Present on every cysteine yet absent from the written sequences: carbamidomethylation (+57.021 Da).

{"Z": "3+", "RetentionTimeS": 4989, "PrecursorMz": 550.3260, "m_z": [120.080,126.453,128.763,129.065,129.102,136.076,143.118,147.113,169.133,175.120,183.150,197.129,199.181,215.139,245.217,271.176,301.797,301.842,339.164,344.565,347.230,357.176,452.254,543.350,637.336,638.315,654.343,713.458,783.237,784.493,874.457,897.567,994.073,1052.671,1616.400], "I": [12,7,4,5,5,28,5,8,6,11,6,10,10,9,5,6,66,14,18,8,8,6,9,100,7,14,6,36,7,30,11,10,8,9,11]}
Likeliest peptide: EINLQGPLAGIPVSLK - 0.90
PTMs: none
Theoretical neutral mass: 1647.9560 Da
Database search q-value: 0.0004
Source protein: amidase (SMACR_01628, A0A8S8ZWM5)
Protein positions: 100-115
Stretches of unproven order: E1-N3, L4-P7, G10-I11, P12-V13, S14-L15
Peaks accounted for: 147.11 [y1], 347.23 [y3], 543.35 [y5], 713.46 [y7], 784.49 [y8], 897.57 [y9], 357.18 [b3], 129.10 [y1-H2O], 339.16 [b3-H2O], 452.25 [b4-H2O], 637.34 [b6-H2O], 638.32 [b6-NH3], 215.14 [a2], 129.07 [int(AG)], 169.13 [int(PV-CO)], 197.13 [int(PV)]

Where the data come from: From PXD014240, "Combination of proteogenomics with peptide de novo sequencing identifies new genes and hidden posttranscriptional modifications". The sample material stems from Sordaria macrospora. Sample details: strain: R19027 (wild type); genotype: wild type; genome: PRJNA391581; material: mycelium; time: 7 days; medium: BMM liquid medium; method: trypsin digestion, pH 8. The proteins had been digested by trypsin.